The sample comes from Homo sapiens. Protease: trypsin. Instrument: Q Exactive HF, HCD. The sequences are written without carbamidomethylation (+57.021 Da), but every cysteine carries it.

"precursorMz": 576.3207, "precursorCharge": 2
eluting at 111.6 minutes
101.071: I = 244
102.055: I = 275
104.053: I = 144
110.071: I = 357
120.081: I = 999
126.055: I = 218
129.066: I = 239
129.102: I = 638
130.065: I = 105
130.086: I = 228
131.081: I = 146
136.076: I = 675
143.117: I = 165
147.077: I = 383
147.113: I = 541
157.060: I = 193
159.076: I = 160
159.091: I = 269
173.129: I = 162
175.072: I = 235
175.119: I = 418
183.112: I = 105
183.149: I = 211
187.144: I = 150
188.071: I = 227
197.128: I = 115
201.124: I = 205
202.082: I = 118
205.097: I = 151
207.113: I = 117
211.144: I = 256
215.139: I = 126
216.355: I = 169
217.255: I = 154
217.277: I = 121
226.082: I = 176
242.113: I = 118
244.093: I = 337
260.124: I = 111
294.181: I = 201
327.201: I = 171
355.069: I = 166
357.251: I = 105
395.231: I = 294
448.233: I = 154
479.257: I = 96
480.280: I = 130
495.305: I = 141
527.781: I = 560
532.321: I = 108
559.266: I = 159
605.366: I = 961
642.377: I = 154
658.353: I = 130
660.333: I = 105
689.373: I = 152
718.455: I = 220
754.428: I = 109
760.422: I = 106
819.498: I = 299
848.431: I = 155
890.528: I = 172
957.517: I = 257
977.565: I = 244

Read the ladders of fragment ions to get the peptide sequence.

A precursor at m/z 576.3207 with charge 2+ means a neutral mass of 1150.627 Da.

Reading the y ions from the C-terminus, with water plus a proton (19.018) as the start:
y1 147.113: +128.095 = K
y2 294.181: +147.068 = F
y3 395.231: +101.050 = T
y5 605.366: +210.135 = a gap (could be L/I + P, in either order)
y6 718.455: +113.089 = L/I
y7 819.498: +101.043 = T
y8 890.528: +71.030 = A
y9 977.565: +87.037 = S
Difference between MH+ and the last y ion: 174.07 = perhaps S + S

So far the sequence reads [174.07 Da]SATL[210.135 Da]TFK, with masses in place of the unread parts. Mass does not tell L from I, so L stands for either.

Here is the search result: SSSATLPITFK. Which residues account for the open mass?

174.07 = SS (calculated 174.064)
210.135 = PI (calculated 210.137)
Total: 1150.623 Da calculated, 1150.627 Da from the precursor.

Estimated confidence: 0.99
Peak assignments: imm F 120.081, y1-H2O 129.102, y1-NH3 130.086, a2 147.077, y1 147.113, b2-H2O 157.060, b2 175.072, int SAT-H2O 242.113, b3-H2O 244.093, int SAT 260.124, y2 294.181, y3 395.231, y9-H2O^2+ 480.280, y5 605.366, y6 718.455, y7 819.498, y8 890.528, y9 977.565